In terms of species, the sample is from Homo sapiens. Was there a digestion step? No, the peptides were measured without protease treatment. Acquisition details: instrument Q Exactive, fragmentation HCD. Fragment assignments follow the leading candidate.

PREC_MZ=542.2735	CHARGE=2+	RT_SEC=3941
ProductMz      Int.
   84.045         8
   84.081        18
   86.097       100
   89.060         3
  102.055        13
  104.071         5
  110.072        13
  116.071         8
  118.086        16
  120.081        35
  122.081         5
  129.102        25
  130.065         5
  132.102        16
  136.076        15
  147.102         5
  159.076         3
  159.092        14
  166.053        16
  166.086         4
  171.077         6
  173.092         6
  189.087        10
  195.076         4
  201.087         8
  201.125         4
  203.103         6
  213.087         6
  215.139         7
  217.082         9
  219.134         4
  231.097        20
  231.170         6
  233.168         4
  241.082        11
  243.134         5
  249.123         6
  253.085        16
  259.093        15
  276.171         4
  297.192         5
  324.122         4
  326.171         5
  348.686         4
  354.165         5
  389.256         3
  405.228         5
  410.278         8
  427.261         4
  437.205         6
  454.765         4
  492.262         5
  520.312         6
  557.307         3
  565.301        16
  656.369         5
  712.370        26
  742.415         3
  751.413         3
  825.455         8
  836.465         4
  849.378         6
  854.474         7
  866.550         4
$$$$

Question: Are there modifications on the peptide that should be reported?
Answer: Yes. Modification entry: oxidation on M9.

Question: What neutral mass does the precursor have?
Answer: Neutral mass = 2 × (m/z − 1.00728) = 1082.532 Da.

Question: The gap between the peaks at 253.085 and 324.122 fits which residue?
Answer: Peak-to-peak difference 71.037; matches alanine (A), residue mass 71.037.

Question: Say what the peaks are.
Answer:
  84.05 immonium E-18
  84.08 immonium K-17
  86.10 immonium L/I
  102.06 a1
  120.08 immonium F
  159.08 internal-AS
  166.05 y1
  189.09 y2-64
  215.14 internal-EI-28
  231.10 a2
  241.08 b2-18
  243.13 internal-EI
  253.09 y2
  259.09 b2
  276.17 internal-FK
  324.12 y3
  354.17 b3-18
  389.26 internal-IFK
  437.21 y4
  565.30 y5
  712.37 y6
  742.42 b6-18
  825.46 y7

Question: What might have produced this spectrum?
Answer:
1. EEIFKIASM[Oxidation] | firm

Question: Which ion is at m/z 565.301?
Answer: The m/z 565.301 peak is y5, meaning the last 5 residues (KIASM), charge 1+.

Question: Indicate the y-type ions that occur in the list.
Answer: y1, y2, y3, y4, y5, y6 and y7.

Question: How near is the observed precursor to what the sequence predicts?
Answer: Using the theoretical m/z of 542.2732, one obtains an error of +0.6 ppm.